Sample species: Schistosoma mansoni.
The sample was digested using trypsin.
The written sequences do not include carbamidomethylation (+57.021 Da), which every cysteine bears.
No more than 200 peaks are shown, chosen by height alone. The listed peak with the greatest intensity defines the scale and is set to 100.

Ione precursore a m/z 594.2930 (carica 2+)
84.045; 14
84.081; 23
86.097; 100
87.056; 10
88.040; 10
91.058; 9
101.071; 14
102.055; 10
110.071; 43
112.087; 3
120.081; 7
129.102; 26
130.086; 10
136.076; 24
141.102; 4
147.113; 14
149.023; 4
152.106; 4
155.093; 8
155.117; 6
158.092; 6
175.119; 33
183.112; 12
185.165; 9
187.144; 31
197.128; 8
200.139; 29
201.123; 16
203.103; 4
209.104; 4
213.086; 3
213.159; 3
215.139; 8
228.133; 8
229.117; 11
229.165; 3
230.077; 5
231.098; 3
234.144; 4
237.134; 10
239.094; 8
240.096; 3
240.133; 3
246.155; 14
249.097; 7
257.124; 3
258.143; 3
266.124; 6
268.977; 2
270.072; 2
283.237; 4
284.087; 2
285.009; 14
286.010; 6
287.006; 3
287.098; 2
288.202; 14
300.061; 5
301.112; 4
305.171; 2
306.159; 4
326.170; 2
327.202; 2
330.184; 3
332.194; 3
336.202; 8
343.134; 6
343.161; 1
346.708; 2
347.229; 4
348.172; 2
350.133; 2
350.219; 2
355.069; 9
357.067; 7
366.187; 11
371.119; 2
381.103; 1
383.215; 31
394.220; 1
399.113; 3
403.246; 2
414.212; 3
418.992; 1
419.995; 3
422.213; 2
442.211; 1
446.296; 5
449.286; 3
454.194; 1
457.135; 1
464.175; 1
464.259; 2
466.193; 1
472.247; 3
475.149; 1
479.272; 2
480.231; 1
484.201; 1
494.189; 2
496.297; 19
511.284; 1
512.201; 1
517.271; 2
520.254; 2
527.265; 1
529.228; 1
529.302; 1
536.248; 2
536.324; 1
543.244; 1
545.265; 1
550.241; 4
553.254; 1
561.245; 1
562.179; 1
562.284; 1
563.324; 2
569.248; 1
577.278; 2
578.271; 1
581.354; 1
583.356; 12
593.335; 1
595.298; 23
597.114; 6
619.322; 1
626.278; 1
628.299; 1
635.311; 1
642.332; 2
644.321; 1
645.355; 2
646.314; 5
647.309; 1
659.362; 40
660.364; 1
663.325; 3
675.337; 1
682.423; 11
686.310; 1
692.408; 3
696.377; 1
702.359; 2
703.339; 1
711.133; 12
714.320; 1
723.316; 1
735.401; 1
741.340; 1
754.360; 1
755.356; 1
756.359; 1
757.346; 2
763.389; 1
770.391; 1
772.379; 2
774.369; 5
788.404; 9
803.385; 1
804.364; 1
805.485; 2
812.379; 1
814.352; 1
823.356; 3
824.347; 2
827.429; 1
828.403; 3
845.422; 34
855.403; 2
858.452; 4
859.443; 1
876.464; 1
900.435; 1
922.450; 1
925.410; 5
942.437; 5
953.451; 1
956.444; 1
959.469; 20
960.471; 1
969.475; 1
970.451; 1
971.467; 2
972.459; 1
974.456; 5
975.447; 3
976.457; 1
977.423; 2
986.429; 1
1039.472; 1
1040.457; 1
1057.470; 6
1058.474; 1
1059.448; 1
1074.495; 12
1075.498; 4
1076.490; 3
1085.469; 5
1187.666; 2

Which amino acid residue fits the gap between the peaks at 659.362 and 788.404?
Observed 129.042, residue mass 129.043, matched to glutamate (E).

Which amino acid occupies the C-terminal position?
The residue is arginine (R).

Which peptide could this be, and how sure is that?
LDNGEYIHAR - 99%

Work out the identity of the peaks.
84.045: imm(E-18), 86.097: imm(L/I), 87.056: imm(N), 88.040: imm(D), 102.055: imm(E), 110.071: imm(H), 112.087: imm(R-17), 136.076: imm(Y), 158.092: y1-17, 175.119: y1, 201.123: a2, 209.104: internal HA, 229.117: b2, 230.077: internal DN, 246.155: y2, 287.098: internal DNG, 301.112: internal NGE, 330.184: y5^2, 343.161: b3, 350.133: internal GEY, 366.187: y3-17, 383.215: y3, 414.212: y7-18^2, 464.175: internal NGEY, 479.272: y4-17, 496.297: y4, 512.201: b5-17, 529.228: b5, 642.332: y5-17, 659.362: y5, 660.364: y5 iso1, 770.391: y6-18, 788.404: y6, 828.403: y7-17, 845.422: y7, 925.410: b8-17, 942.437: b8, 959.469: y8, 960.471: y8 iso1, 1057.470: y9-17, 1058.474: y9-17 iso1, 1074.495: y9, 1075.498: y9 iso1

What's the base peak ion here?
m/z 86.097 is assigned as imm(L/I), that is, the immonium ion of leucine or isoleucine.

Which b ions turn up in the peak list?
b2, b3, b5 and b8.

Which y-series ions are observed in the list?
y1, y2, y3, y4, y5, y6, y7, y8 and y9.